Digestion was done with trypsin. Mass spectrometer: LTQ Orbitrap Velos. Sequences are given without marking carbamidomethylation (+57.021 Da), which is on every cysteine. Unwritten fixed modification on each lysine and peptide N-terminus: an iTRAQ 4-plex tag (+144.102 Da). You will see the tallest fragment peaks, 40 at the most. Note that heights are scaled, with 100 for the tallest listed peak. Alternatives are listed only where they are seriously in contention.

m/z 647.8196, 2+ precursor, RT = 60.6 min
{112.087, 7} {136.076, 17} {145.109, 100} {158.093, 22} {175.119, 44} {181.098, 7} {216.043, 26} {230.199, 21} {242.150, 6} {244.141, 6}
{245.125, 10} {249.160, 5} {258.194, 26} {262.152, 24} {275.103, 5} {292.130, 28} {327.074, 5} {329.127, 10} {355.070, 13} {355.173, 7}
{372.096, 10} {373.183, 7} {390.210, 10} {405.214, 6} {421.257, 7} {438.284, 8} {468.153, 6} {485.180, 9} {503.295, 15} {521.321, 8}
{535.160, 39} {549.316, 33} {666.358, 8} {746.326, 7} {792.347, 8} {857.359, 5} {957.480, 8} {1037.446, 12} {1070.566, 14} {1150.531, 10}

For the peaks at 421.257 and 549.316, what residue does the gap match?
With a residue mass of 128.059, glutamine (Q) matches the gap of 128.059.

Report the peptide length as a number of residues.
8 residues.

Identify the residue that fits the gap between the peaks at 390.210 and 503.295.
The separation is 113.085, consistent with leucine or isoleucine (L/I) at residue mass 113.084.

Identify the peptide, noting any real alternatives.
IYQY[Phospho]IQSR
Estimated probability: 0.99

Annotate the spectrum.
immonium R-NH3 (112.087), immonium Y (136.076), intact tag (145.109), y1-NH3 (158.093), y1 (175.119), immonium Y(ph) (216.043), a1 (230.199), int IQ (242.150), y2-H2O (244.141), y2-NH3 (245.125), b1 (258.194), y2 (262.152), int YQ (292.130), int QY[Phospho] (372.096), y3-NH3 (373.183), y3 (390.210), b2 (421.257), int QY[Phospho]I (485.180), y4 (503.295), a3 (521.321), int YQY[Phospho] (535.160), b3 (549.316), y5 (746.326), b4 (792.347), y6-NH3 (857.359), y7 (1037.446)

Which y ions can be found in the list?
y1, y2, y3, y4, y5 and y7.